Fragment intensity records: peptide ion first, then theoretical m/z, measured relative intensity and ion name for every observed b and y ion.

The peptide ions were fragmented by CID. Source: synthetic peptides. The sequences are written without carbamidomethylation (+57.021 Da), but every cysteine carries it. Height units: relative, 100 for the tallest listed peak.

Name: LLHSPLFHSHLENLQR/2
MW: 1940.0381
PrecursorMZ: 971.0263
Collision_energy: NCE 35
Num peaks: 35
303.178 1 y2
364.234 8 b3
416.262 1 y3
451.266 12 b4
530.305 18 y4
548.319 1 b5
567.294 1 y9 2+
640.828 4 y10 2+
659.347 11 y5
661.403 3 b6
697.370 3 y11 2+
745.897 29 y12 2+
763.399 2 b13 2+
772.431 14 y6
789.413 31 y13 2+
808.472 11 b7
819.941 3 b14 2+
857.942 68 y14 2+
883.970 1 b15 2+
909.490 21 y7
914.484 8 y15 2+
945.531 18 b8
996.522 40 y8
1032.562 9 b9
1133.581 50 y9
1169.621 8 b10
1280.649 24 y10
1282.705 10 b11
1393.734 10 y11
1411.748 19 b12
1490.786 100 y12
1525.791 2 b13
1577.818 30 y13
1638.875 4 b14
1766.934 9 b15

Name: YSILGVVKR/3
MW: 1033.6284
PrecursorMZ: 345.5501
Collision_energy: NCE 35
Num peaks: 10
175.119 1 y1
201.645 1 y3 2+
251.103 17 b2
279.690 10 y5 2+
336.232 19 y6 2+
392.774 91 y7 2+
402.282 2 y3
436.290 100 y8 2+
558.372 4 y5
671.456 2 y6

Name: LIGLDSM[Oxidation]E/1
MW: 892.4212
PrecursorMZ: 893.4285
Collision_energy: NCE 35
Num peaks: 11
284.197 2 b3
295.096 7 y2
382.128 10 y3
397.281 3 b4
497.155 16 y4
512.308 22 b5
599.340 11 b6
610.239 9 y5
667.260 100 y6
746.375 28 b7
780.344 40 y7

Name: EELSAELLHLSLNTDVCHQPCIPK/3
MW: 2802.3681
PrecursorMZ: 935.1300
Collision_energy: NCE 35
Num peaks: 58
357.250 6 y3
371.699 6 y6 2+
372.177 6 b3
440.229 5 y7 2+
459.209 5 b4
511.761 5 b9 2+
517.280 4 y4
520.244 5 y8 2+
530.246 4 b5
568.303 2 b10 2+
569.778 20 y9 2+
611.819 2 b11 2+
614.333 54 y5
627.292 4 y10 2+
659.288 6 b6
668.361 7 b12 2+
677.816 14 y11 2+
725.383 16 b13 2+
734.837 17 y12 2+
742.392 11 y6
772.372 14 b7
775.907 8 b14 2+
791.379 19 y13 2+
833.420 6 b15 2+
834.895 29 y14 2+
879.451 28 y7
882.954 11 b16 2+
885.456 16 b8
891.437 69 y15 2+
959.967 89 y16 2+
962.970 4 b17 2+
1016.509 80 y17 2+
1022.515 25 b9
1031.499 18 b18 2+
1039.481 19 y8
1073.051 45 y18 2+
1135.599 29 b10
1137.572 55 y19 2+
1138.550 31 y9
1144.055 8 b20 2+
1173.091 36 y20 2+
1216.607 67 y21 2+
1222.631 5 b11
1224.070 14 b21 2+
1253.577 7 y10
1273.149 43 y22 2+
1280.612 100 b22 2+
1329.139 1 b23 2+
1335.715 5 b12
1337.670 6 y23 2+
1354.624 7 y11
1449.758 4 b13
1468.667 6 y12
1550.806 2 b14
1665.833 7 b15
1668.783 5 y14
1764.901 1 b16
1924.932 2 b17